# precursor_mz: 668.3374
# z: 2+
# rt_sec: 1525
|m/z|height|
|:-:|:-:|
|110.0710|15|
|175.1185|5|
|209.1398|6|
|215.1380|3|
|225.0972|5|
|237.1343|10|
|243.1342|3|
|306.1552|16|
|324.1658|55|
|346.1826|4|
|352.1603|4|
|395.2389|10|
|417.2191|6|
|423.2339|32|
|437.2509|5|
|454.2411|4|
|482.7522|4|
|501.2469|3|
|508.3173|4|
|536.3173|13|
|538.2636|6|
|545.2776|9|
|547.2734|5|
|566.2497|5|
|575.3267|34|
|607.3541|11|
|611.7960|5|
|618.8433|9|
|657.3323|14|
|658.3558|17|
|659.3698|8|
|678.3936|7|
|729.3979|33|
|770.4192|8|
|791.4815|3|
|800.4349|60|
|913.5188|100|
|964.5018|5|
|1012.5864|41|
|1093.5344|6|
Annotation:
y1 +R	175.12
y3 +YY	501.25
y5 +GV	657.33
y6 +I	770.42
y7^2 +H	454.24
y8 +G	964.50
y8^2	482.75
y9 +E	1093.53
y9^2	547.27
y10^2 +E	611.80
b2 +IE	243.13
b5 +EGH	566.25
y9-H2O^2	538.26
a2	215.14
imm(H)	110.07
Ranking:
- IEEGHIGVYYR: 99%
Modified residues: none
Calculated mass: 1334.6619 Da
Precursor error: -1.2 ppm
Explained intensity: 15%
Bond coverage: 8 of 10
Protein: Erlin-2 (ERLIN2, O94905)
Location: 26-36
Taxon: Homo sapiens
Observed mass: 1334.660 Da
Probably co-isolated: VSHVLAALQAGNR, 2+, precursor 668.38. Ions: b3 324.17, y3 346.18, y4 417.22, b4 423.23, b5 536.32, y5 545.28, b6 607.35, b7 678.39, y7 729.40, y8 800.43, y9 913.52, y10 1012.59

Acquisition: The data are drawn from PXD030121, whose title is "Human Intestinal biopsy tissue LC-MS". The sample was taken from Homo sapiens. Experimental condition: material: colon biopsy tissue; clinical group: severe ulcerative colitis; treatment: none (no infliximab history). Peptides were generated by digestion with trypsin. Acquisition: HCD on Orbitrap Exploris 480.